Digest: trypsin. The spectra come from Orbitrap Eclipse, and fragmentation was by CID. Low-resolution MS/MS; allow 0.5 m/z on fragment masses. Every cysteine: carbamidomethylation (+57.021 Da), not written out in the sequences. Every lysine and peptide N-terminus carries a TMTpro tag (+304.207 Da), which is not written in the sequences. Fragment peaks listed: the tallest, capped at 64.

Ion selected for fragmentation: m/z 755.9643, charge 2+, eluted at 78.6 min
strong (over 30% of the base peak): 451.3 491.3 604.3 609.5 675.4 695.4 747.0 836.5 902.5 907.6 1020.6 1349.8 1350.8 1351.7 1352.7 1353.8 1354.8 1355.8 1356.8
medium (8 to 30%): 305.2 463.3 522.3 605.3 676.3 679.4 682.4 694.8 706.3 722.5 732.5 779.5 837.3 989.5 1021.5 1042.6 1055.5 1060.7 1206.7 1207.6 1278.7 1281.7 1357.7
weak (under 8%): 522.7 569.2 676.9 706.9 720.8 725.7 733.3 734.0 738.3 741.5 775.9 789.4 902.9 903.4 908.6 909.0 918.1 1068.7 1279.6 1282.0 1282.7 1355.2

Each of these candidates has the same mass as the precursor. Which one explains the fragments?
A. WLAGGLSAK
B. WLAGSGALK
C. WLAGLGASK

The answer is A, WLAGGLSAK. Count of matched b and y ions: 16 for A, 10 for B and 12 for C.

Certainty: 99%
Ions assigned: 451.3 is y1, 463.3 is a1, 491.3 is b1, 522.3 is y2, 604.3 is b2, 605.3 is b2 iso1, 609.5 is y3, 675.4 is b3, 676.3 is b3 iso1, 722.5 is y4, 732.5 is b4, 733.3 is b4 iso1, 747.0 is p-H2O++, 779.5 is y5, 789.4 is b5, 836.5 is y6, 837.3 is y6 iso1, 902.5 is b6, 907.6 is y7, 908.6 is y7 iso1, 989.5 is b7, 1020.6 is y8, 1021.5 is y8 iso1, 1042.6 is b8-H2O, 1060.7 is b8